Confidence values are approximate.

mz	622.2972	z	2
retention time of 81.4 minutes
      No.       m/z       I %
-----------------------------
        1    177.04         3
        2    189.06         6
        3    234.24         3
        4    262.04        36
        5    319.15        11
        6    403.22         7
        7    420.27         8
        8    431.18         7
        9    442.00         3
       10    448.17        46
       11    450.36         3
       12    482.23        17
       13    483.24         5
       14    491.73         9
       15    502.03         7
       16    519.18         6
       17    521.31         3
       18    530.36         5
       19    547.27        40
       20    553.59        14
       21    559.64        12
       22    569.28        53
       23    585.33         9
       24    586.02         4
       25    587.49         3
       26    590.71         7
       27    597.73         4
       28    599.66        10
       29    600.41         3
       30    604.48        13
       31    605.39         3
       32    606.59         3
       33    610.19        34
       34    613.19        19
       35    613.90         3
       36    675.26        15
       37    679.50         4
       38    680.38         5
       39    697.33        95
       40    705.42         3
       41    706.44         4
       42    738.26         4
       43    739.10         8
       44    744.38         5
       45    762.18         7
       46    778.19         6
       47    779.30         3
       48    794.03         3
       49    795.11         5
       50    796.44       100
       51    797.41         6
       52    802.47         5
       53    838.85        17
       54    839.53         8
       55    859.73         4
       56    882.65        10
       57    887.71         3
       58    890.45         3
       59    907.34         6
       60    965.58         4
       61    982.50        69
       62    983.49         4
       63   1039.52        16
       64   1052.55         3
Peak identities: y3 +GSR at 319.15; y4 +Y at 482.23; y5 +S at 569.28; y6 +Q at 697.33; y7 +V at 796.44; y8 +W at 982.50; y8++ at 491.73; y9 +G at 1039.52; b3 +[+57.0215]-FGW at 448.17; b4 +V at 547.27; b5 +Q at 675.26; y6-NH3 at 680.38; b6-H2O at 744.38; b7-H2O at 907.34; a1 at 177.04; a2 at 234.24; a3 at 420.27; a4 at 519.18; b2 or y2 at 262.04; prec-H2O++ at 613.19; y4 isotope at 483.24; y7 isotope at 797.41; y8 isotope at 983.49
Candidate: [+57.0215]-FGWVQSYGSR
Estimated probability: 0.90
Modifications: carbamidomethylation on the N-terminus
Chemical formula: C57H78N16O16
Explained intensity: 68%
Bond coverage: 7 of 9
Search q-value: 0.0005
Observed mass: 1242.580 Da
Order not fixed by the main ion series: G8-R10

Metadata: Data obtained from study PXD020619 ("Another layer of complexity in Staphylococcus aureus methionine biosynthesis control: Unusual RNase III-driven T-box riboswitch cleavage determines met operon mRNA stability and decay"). Sample origin: Staphylococcus aureus subsp. aureus str. Newman. Conditions of this sample: strain: Newman; material: cells; medium: chemically defined medium without methionine; treatment: methionine addition after methionine deprivation; dose: 10 mM methionine; time: 60 min after methionine addition; method: Orbitrap Elite, label-free. Protein digestion was performed with trypsin. Ion dissociation was performed by CID. Low-resolution MS/MS; allow 0.5 m/z on fragment masses.